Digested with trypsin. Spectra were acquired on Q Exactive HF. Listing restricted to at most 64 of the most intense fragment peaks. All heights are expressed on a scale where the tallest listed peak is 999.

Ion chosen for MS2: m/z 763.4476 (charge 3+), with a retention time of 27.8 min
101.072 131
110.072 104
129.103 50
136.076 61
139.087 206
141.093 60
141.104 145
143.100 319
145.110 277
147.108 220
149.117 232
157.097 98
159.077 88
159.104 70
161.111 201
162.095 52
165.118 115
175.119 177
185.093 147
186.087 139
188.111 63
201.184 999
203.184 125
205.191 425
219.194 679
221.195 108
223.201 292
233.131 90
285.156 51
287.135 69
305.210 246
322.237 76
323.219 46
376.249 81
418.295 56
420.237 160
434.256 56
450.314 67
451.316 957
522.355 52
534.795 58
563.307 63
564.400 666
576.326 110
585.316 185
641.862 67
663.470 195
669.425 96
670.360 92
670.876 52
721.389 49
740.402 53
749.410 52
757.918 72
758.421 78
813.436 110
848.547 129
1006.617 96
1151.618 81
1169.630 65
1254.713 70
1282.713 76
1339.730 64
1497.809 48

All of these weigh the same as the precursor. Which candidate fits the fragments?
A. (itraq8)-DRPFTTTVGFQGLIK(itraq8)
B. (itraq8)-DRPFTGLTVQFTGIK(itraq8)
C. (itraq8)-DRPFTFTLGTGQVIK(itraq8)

Select C ((itraq8)-DRPFTFTLGTGQVIK(itraq8)).

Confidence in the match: 0.99
Interpreted peaks: 101.072 = Q immonium, 285.156 = int. GQV, 287.135 = int. TGQ, 305.210 = tag ion, 420.237 = b1, 451.316 = y1, 534.795 = b6^2, 564.400 = y2, 585.316 = b7^2, 641.862 = b8^2, 663.470 = y3, 670.360 = b9^2, 740.402 = b11-18^2, 749.410 = b11^2, 813.436 = b12^2, 848.547 = y5, 1006.617 = y7, 1151.618 = b7-18, 1169.630 = b7, 1254.713 = a8, 1282.713 = b8, 1339.730 = b9, 1497.809 = b11